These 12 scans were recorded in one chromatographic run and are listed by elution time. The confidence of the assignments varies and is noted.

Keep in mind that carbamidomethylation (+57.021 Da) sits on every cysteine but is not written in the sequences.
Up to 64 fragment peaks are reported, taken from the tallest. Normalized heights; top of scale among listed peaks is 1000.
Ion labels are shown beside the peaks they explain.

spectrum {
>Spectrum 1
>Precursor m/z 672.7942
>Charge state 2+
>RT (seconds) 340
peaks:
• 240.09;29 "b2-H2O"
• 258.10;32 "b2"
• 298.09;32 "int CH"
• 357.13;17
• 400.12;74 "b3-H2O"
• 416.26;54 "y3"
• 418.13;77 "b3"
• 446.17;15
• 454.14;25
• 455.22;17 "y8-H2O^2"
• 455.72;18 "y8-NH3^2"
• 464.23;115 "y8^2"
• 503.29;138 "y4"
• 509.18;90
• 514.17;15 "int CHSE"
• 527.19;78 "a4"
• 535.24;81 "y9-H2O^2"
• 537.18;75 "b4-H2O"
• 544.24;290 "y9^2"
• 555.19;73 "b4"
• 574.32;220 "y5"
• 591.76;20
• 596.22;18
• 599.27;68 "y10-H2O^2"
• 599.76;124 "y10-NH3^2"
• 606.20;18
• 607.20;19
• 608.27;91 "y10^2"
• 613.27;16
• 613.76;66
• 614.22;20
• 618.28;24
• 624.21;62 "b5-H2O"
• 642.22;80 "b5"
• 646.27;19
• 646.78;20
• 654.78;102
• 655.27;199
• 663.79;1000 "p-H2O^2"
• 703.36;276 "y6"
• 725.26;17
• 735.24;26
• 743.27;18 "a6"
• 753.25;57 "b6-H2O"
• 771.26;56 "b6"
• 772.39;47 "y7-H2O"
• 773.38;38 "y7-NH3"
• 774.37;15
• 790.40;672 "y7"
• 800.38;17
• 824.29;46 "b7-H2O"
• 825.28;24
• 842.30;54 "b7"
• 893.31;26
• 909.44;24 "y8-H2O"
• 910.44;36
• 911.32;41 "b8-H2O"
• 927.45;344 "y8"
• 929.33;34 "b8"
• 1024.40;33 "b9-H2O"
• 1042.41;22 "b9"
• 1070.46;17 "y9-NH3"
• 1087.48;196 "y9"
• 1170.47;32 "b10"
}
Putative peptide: EQCHSEASLQR - secure, 99%
Formula: C52H85N19O21S
Precursor mass error: -11.1 ppm
Specificity: one end was not made by the enzyme
Stretches of unproven order: none

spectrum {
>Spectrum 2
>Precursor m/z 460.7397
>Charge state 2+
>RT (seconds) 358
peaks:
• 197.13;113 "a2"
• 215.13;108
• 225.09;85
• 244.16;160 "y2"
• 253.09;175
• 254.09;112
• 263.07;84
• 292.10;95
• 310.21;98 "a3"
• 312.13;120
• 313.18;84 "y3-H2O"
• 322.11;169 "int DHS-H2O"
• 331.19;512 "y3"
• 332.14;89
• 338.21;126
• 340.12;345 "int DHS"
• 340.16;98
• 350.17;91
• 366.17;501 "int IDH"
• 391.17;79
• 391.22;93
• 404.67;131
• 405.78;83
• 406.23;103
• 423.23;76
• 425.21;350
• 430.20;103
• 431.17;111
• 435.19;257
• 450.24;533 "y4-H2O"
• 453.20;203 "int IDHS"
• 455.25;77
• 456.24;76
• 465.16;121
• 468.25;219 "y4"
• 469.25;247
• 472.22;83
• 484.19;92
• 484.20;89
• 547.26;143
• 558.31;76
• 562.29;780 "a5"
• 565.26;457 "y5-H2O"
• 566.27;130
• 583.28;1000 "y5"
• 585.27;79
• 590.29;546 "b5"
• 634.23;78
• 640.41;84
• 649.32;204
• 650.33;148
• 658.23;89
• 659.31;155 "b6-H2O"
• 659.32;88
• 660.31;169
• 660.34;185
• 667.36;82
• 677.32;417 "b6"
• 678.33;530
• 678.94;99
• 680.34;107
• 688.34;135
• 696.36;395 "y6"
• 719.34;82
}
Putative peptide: (-18.01)-ELIDHSPK - favoured, 70%; or none of these - outside chance, 30%

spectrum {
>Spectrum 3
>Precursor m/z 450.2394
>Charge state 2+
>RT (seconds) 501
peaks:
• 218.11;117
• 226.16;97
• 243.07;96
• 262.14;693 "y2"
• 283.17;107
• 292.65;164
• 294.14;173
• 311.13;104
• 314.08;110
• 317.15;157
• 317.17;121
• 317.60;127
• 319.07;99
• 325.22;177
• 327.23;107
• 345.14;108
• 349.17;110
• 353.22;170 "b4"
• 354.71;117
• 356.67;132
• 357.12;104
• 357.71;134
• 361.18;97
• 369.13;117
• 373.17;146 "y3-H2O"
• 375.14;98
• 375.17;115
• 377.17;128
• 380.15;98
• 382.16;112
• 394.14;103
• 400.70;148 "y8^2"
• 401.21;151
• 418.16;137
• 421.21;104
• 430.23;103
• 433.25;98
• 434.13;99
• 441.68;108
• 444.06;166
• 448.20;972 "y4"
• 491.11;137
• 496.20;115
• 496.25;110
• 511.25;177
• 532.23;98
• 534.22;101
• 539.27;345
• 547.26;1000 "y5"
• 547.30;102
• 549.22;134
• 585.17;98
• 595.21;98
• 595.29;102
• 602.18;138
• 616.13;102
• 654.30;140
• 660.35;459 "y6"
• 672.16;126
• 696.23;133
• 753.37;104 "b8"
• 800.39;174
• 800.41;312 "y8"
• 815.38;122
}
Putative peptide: VGT(-18.01)LVGEDK - probable, 85%; or none of these - outside chance, 15%
Formula: C39H66N10O14
Precursor mass error: -13.0 ppm
Stretches of unproven order: G2-T3, G6-E7

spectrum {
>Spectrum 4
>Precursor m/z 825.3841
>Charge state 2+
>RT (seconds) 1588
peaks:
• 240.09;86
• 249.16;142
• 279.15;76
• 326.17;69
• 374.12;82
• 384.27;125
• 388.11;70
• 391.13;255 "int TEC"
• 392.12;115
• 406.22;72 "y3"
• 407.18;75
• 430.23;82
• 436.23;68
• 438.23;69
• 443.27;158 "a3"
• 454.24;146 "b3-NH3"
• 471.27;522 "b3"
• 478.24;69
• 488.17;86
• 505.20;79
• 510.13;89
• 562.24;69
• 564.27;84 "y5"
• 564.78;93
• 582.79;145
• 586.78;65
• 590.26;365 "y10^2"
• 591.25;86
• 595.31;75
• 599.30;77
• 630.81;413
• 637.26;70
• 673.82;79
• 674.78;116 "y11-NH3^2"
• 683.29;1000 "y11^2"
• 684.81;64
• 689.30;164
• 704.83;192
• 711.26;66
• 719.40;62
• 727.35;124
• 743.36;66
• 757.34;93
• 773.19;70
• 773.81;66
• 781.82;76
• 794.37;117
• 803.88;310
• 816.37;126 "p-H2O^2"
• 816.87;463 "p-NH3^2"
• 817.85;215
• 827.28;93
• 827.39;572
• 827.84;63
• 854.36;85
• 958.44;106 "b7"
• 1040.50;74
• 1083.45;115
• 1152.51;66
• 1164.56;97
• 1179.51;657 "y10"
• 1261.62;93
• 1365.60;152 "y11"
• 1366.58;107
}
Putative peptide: K(+43.01)IWPTECQTGQMK - outside chance, 25%; or none of these - favoured, 75%

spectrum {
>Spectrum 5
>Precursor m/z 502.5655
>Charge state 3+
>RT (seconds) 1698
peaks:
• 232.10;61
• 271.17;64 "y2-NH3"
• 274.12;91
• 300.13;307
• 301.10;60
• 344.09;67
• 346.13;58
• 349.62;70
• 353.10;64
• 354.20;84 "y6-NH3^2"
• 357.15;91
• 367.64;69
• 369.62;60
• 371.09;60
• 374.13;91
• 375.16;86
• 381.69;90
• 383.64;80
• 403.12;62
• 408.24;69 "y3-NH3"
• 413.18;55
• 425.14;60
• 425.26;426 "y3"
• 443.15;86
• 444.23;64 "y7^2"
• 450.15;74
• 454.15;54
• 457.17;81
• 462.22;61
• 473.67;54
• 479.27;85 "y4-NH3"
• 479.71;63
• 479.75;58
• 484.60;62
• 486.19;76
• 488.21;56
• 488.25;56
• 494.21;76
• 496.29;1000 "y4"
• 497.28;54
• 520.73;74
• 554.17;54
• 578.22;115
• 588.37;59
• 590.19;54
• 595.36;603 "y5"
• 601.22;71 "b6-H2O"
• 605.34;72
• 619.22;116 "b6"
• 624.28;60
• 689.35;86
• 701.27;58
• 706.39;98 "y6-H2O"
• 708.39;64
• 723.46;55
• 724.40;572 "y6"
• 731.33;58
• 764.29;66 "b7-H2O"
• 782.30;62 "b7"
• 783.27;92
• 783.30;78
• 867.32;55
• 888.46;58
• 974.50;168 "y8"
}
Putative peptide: GES(-18.01)FESYEVAHLR - outside chance, 35%; or GESFE(-18.01)SYEVAHLR - outside chance, 25%; or GE(-18.01)SFESYEVAHLR - outside chance, 25%

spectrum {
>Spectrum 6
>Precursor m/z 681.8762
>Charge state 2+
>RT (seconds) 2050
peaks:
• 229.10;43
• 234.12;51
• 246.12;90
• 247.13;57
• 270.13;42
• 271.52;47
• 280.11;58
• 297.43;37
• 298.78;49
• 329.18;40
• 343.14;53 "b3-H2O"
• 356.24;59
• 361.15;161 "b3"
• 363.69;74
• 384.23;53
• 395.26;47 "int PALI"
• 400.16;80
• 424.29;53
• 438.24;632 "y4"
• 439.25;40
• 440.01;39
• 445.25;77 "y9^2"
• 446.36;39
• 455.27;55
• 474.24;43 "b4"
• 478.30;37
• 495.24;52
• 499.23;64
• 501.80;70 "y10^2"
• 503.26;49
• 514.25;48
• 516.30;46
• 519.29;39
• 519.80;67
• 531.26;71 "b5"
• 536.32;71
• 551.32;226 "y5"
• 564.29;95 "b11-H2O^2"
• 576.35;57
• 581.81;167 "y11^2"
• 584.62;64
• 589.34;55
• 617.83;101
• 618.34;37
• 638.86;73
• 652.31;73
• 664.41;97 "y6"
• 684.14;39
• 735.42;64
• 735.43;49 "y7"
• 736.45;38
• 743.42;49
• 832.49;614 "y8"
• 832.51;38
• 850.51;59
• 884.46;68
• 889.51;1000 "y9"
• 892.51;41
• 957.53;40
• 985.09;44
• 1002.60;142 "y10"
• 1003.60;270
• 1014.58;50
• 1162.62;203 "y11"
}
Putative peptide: SLCLGPALIHT(-18.01)AK - favoured, 75%; or none of these - outside chance, 25%

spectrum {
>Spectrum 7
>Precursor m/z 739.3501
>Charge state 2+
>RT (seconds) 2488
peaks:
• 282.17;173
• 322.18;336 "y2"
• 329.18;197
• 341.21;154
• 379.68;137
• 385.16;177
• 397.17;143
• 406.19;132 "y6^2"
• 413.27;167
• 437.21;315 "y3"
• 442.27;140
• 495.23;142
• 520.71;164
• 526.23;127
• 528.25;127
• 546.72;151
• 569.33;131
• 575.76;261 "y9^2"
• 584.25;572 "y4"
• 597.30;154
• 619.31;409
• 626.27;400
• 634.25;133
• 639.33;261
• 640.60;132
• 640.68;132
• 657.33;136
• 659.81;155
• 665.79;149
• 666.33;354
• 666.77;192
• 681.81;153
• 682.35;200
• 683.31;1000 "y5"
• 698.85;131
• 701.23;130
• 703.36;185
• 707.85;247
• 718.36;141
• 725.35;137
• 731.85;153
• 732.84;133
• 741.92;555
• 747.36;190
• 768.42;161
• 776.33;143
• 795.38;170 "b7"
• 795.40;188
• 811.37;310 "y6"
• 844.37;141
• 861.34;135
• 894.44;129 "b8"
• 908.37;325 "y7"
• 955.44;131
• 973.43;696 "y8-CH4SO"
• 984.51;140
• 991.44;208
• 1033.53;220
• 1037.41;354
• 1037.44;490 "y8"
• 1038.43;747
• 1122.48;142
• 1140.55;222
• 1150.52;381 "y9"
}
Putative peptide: VDIIEN(-17.03)QVM(+15.99)DFR - favoured, 65%; or none of these - outside chance, 35%

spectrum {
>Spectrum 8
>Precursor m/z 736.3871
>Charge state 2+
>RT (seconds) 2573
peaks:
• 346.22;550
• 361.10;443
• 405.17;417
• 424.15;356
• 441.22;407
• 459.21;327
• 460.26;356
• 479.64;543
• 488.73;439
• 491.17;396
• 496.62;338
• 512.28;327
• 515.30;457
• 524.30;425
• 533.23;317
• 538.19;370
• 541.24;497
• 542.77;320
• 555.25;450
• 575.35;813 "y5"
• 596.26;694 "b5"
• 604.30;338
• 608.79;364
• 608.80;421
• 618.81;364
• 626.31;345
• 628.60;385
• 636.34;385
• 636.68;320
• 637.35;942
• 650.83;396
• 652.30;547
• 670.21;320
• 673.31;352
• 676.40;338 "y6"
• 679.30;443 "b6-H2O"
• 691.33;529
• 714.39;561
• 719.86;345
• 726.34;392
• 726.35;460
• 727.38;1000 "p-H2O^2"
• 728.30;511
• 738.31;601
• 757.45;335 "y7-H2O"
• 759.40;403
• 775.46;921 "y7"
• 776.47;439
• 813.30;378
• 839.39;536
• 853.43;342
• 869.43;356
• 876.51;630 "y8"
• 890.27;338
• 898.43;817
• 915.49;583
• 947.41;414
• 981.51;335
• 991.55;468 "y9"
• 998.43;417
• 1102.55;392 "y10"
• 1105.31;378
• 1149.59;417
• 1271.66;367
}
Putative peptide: QQLE(-18.01)DTVTPIFAK - outside chance, 35%; or none of these - favoured, 65%

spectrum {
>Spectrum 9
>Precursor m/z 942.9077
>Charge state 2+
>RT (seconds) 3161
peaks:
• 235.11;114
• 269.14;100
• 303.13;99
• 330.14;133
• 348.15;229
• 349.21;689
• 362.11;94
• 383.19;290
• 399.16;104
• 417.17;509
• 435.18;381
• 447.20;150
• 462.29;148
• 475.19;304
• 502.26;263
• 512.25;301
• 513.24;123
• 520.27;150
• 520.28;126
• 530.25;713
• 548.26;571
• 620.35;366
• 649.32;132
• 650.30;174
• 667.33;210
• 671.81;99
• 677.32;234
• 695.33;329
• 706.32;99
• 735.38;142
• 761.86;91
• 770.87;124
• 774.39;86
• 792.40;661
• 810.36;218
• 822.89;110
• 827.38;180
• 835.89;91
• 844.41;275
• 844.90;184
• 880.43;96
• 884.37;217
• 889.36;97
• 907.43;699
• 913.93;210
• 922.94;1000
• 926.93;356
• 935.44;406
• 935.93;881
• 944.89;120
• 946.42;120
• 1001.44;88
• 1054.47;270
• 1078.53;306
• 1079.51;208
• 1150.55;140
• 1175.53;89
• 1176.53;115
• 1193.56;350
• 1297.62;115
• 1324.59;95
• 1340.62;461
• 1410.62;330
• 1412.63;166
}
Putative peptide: no reliable match

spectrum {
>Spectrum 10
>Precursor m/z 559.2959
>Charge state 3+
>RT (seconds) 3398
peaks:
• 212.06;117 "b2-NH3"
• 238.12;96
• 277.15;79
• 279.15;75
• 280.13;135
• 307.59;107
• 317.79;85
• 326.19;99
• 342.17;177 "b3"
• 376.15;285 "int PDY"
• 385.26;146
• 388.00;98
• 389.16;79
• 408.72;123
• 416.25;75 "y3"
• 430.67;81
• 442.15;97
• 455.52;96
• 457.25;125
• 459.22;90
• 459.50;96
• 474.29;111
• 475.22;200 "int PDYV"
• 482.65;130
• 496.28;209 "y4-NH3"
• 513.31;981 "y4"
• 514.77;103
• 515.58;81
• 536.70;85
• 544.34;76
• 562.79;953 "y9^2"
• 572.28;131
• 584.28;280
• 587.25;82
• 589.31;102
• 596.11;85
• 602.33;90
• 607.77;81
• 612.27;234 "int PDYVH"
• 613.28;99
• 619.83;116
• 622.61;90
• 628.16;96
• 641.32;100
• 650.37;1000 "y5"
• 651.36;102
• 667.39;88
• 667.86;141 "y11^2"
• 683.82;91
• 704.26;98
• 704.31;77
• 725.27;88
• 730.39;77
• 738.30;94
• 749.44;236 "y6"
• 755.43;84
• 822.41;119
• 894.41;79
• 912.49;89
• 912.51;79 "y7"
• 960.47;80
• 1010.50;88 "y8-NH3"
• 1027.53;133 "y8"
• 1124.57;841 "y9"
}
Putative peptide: NNLPLPDYVHPQLR - secure, 99%
Formula: C76H118N22O21
Precursor mass error: -10.9 ppm
Specificity: one end was not made by the enzyme
Stretches of unproven order: N1-L3, P4-L5, Q12-R14

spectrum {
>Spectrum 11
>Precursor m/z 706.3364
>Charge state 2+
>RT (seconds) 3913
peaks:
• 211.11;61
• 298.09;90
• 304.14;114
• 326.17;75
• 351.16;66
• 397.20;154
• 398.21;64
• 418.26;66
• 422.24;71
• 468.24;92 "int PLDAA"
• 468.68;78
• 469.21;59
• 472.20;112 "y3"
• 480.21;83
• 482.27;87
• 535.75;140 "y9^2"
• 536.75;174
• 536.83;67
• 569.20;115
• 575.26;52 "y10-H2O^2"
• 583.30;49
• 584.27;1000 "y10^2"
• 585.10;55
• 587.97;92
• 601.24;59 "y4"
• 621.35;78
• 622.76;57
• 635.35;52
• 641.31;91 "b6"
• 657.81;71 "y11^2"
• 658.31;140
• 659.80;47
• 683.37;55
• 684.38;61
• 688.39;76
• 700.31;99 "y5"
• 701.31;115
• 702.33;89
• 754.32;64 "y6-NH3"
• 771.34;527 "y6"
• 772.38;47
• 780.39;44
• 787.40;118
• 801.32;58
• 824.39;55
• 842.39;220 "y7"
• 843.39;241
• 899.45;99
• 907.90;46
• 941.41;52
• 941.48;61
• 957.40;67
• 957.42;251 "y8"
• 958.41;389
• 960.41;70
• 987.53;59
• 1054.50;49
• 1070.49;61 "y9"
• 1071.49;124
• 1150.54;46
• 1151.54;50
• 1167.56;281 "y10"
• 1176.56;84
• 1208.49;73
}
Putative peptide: PFPLDAAVECHR - secure, 99%
Formula: C62H94N18O18S
Precursor mass error: -9.3 ppm
Specificity: one end was not made by the enzyme
Stretches of unproven order: C10-R12

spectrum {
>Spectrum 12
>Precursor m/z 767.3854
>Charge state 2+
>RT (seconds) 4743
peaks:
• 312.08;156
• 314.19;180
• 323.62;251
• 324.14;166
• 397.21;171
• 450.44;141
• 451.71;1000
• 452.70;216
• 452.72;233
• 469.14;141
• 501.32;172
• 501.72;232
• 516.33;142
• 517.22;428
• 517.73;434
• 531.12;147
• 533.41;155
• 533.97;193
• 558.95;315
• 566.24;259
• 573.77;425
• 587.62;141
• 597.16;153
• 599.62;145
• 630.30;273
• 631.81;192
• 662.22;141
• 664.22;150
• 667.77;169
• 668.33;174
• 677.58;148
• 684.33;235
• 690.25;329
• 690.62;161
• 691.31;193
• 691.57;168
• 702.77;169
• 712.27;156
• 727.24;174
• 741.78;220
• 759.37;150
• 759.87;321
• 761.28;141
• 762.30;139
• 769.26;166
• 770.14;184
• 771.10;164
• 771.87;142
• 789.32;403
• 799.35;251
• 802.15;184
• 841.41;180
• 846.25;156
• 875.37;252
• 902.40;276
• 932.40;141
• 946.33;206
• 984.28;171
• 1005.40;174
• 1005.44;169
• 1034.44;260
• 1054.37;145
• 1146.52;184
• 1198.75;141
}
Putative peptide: no confident match

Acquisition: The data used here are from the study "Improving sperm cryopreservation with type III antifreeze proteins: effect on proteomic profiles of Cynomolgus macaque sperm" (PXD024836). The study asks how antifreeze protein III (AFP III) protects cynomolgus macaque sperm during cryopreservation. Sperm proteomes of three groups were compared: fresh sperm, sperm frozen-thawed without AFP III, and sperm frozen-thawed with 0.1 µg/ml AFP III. Sample conditions: organism: Macaca fascicularis; material: sperm. Enzymatic digestion was performed using trypsin. The data come from timsTOF Pro.